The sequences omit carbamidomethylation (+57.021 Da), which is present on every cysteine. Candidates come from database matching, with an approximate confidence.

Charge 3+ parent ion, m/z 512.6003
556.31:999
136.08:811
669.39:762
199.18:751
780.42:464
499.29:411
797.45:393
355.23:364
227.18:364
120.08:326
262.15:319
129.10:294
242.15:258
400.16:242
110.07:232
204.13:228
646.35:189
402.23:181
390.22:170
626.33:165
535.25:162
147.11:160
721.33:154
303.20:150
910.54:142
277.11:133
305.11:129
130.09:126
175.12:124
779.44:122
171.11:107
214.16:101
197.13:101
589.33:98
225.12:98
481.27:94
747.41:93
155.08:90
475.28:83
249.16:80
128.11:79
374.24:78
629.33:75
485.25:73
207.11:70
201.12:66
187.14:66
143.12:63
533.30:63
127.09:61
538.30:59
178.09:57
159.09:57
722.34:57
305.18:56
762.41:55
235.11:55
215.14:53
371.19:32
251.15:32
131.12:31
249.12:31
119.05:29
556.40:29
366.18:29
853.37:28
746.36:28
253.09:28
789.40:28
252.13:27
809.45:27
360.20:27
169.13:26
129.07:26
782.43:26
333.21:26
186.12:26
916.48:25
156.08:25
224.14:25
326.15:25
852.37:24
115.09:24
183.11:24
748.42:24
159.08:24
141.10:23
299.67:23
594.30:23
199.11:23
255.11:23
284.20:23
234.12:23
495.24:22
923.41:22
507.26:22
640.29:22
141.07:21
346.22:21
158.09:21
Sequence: FDHILYTGNTAVGK, probability 99%
Mods: none | Formula: C70H106N18O21 | Matched intensity: 28% | Order taken from the database: F1-H3
Assignments: 136.08 [imm(Y)] | 120.08 [imm(F)] | 129.10 [y1-H2O+] | 400.16 [b3+] | 110.07 [imm(H)] | 204.13 [y2+] | 646.35 [y7+] | 626.33 [b5+] | 147.11 [y1+] | 303.20 [y3+] | 130.09 [y1-NH3+] | 589.33 [y6+] | 747.41 [y8+] | 475.28 [y5+] | 374.24 [y4+] | 629.33 [y7-NH3+] | 235.11 [a2+] | 366.18 [int DHI] | 789.40 [b6+] | 186.12 [y2-H2O+] | 495.24 [b4-H2O+]

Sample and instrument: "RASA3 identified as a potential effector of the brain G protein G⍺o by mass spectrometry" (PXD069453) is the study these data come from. Organism: Mus musculus. Sample conditions: material: whole brain lysate immunoprecipitate; treatment: anti-Gαo IP, GDP; dose: 100 µM nucleotide; extract: gel plug in-gel tryptic digest. Protein digestion was performed with trypsin. Precursors were fragmented using HCD; instrument: Q Exactive Plus.